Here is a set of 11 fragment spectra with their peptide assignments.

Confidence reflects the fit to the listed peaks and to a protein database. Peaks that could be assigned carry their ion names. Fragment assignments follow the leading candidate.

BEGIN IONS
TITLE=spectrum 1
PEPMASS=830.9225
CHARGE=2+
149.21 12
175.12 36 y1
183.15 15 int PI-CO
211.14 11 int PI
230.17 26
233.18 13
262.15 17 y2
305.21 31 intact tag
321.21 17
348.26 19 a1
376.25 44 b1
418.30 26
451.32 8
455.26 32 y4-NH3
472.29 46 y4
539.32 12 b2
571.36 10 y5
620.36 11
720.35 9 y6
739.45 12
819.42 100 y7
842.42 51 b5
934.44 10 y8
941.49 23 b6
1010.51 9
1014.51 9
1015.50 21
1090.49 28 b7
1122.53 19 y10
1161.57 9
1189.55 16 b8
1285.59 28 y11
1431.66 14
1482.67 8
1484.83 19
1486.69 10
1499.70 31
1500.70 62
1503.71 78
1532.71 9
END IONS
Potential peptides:
* [+304.2071]-AYSTDVC[+45.9877]VPISR | strong, 90%
Protein: Probable D-lactate dehydrogenase, mitochondrial (Ldhd, Q7TNG8) | Protein positions: 363-374 | Observed mass: 1659.830 Da

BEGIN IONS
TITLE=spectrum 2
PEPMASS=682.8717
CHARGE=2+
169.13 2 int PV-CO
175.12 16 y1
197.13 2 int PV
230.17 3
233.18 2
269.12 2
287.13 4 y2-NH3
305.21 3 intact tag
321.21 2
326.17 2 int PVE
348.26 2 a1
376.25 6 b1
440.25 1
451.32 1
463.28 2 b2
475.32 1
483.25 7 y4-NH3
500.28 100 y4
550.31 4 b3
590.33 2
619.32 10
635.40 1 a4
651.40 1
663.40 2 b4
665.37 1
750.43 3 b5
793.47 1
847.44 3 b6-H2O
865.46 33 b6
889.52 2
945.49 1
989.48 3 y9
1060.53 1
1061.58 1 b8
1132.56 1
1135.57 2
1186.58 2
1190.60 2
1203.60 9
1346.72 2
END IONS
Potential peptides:
* (tmtpro)-ASSLSDPVER | very strong, 99%
Elemental formula: C51[13C]7H98N14[15N]2O21 | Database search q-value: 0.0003 | Protein: Oxysterol-binding protein-related protein 1 (Osbpl1a, Q91XL9) | Protein positions: 593-602 | Observed mass: 1363.729 Da | Order not fixed by the main ion series: P7-V8

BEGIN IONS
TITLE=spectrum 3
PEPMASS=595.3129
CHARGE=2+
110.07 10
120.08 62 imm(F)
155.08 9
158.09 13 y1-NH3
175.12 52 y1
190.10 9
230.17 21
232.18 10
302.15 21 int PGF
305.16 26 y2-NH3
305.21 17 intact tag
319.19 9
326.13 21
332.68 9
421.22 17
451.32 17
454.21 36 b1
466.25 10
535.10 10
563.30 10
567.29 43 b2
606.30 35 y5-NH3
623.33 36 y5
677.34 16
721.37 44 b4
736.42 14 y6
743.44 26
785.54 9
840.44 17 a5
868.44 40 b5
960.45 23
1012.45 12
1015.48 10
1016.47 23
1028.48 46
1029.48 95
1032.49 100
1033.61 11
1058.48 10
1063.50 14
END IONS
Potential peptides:
* [+304.2071]-C[+45.9877]LPGFFR | strong, 90%
Protein: Laminin subunit alpha-5 (Lama5, Q61001) | Protein positions: 413-419 | Observed mass: 1188.611 Da

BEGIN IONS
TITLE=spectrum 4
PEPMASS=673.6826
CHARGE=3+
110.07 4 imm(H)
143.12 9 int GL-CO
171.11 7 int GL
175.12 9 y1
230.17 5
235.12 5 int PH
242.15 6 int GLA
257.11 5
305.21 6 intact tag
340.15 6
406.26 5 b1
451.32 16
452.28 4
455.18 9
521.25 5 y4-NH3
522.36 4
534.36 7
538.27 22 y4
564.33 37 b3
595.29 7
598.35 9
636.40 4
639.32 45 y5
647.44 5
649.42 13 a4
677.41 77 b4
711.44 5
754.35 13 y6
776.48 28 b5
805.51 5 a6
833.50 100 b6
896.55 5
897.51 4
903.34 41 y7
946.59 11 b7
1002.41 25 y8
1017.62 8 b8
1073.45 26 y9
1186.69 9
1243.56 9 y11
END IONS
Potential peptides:
* [+304.2071]-TTGLVGLAVC[+45.9877]DTPHER | strong, 90%
Protein: NADH dehydrogenase [ubiquinone] 1 alpha subcomplex subunit 5 (Ndufa5, Q9CPP6) | Protein positions: 8-23 | Observed mass: 2018.026 Da

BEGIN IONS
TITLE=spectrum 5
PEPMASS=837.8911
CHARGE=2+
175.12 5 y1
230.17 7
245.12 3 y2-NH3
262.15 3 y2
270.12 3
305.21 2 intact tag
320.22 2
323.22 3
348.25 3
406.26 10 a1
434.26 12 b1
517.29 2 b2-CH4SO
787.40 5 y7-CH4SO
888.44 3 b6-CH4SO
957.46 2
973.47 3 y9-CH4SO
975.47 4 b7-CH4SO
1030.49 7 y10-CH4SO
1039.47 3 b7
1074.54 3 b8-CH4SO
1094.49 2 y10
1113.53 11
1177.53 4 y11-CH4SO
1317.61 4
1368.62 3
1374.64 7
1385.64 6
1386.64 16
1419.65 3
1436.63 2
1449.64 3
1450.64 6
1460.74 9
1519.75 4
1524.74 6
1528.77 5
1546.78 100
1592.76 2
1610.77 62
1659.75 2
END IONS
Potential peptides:
* (tmtpro)-EM(ox)GGEQSVQM(ox)SR | strong, 90%
Elemental formula: C59[13C]7H112N18[15N]2O26S2 | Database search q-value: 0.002 | Protein: Microtubule-actin cross-linking factor 1, isoforms 1/2/3/4 (Macf1, Q9QXZ0) | Protein positions: 2951-2962 | Observed mass: 1673.768 Da | Order not fixed by the main ion series: G3-S7, V8-M10

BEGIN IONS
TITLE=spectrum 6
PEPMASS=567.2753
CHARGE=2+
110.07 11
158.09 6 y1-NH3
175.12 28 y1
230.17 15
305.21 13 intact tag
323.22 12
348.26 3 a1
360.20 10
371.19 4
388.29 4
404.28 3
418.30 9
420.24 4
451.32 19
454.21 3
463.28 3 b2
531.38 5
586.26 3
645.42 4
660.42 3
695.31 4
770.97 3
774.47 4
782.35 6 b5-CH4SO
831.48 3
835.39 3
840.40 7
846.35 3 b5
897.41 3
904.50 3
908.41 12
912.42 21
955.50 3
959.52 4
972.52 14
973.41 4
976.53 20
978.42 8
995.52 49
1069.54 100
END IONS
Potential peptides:
* [+304.2071]-ASM[+15.9949]C[+45.9877]SIR | strong, 90%
Protein: Calpastatin (Cast, P51125) | Protein positions: 488-494 | Observed mass: 1132.536 Da

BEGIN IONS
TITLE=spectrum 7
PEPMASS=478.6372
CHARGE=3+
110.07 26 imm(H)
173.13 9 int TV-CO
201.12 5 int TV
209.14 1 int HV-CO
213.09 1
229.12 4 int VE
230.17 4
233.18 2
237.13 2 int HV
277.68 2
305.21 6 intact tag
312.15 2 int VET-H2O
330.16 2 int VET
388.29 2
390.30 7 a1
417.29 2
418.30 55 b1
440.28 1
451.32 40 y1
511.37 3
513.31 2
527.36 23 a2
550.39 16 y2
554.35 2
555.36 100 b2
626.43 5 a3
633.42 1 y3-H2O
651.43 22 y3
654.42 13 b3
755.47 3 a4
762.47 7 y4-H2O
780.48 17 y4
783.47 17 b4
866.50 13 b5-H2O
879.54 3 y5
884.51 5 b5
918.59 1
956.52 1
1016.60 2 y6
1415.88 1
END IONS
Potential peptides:
* (tmtpro)-LHVETVK(tmtpro) | very strong, 99%
Elemental formula: C53[13C]14H114N12[15N]4O17 | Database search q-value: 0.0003 | Protein: Titin (Ttn, A2ASS6) | Protein positions: 2796-2802 | Observed mass: 1432.890 Da | Order not fixed by the main ion series: none

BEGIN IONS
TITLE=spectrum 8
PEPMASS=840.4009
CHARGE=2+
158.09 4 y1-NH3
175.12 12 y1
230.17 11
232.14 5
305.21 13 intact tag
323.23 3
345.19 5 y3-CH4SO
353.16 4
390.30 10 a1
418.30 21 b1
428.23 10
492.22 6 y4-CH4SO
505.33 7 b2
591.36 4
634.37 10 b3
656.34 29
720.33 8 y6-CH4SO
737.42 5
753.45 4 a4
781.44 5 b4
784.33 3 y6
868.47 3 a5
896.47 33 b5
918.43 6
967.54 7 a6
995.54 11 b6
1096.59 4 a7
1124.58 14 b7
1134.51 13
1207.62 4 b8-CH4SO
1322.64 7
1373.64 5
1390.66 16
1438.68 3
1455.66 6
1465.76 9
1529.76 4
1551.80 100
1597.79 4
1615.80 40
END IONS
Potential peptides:
* (tmtpro)-LSEFDVEM(ox)SM(ox)R | very strong, 99%
Elemental formula: C64[13C]7H115N15[15N]2O25S2 | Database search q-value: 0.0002 | Protein: Thimet oligopeptidase (Thop1, Q8C1A5) | Protein positions: 105-115 | Observed mass: 1678.787 Da | Order not fixed by the main ion series: M8-M10

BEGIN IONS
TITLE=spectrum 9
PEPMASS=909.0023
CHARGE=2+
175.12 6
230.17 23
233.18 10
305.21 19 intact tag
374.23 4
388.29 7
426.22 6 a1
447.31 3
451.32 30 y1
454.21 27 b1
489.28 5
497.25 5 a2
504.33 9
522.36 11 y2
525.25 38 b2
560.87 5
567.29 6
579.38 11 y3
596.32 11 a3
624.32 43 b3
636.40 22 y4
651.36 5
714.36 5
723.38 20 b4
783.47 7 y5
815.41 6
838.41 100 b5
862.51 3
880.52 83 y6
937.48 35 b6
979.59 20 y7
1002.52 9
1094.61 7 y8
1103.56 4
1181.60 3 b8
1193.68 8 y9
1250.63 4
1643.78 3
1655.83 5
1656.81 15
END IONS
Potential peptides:
* [+304.2071]-C[+45.9877]AVVDVPFGGAK[+304.2071] | strong, 90%
Protein: Glutamate dehydrogenase 1, mitochondrial (Glud1, P26443) | Protein positions: 172-183 | Observed mass: 1815.990 Da

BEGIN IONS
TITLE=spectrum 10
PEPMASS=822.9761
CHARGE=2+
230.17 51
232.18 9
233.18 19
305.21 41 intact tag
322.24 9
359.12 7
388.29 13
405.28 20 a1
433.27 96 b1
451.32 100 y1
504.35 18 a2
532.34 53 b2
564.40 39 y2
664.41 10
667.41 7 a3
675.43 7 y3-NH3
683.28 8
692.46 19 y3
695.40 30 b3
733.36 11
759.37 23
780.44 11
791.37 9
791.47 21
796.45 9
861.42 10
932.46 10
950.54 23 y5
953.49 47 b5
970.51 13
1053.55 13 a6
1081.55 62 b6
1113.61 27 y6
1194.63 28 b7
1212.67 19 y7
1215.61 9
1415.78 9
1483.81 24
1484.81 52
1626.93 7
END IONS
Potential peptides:
* (tmtpro)-QVYEEQIK(tmtpro) | very strong, 99%
Elemental formula: C62[13C]14H123N13[15N]4O22 | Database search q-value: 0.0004 | Protein: Rho GTPase-activating protein 25 (Arhgap25, Q8BYW1) | Protein positions: 570-577 | Observed mass: 1643.938 Da | Order not fixed by the main ion series: none

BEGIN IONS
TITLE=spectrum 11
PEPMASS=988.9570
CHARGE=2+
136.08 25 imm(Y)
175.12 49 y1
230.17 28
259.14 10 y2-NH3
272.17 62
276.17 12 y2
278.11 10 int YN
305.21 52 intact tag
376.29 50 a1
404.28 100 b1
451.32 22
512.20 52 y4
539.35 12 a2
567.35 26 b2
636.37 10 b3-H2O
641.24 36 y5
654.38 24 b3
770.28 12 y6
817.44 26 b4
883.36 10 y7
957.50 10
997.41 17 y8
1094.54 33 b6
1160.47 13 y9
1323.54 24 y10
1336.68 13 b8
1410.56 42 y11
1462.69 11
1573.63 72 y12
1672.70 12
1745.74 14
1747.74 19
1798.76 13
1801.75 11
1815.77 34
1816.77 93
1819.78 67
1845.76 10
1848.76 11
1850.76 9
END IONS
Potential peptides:
* [+304.2071]-VYSYYNLEESC[+45.9877]TR | strong, 90%
Protein: Complement C3 (C3, P01027) | Protein positions: 1479-1491 | Observed mass: 1975.899 Da

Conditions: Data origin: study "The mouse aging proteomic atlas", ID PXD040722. The sample is from Mus musculus. Proteolysis was carried out with trypsin. The instrument in this experiment was Orbitrap Fusion Lumos.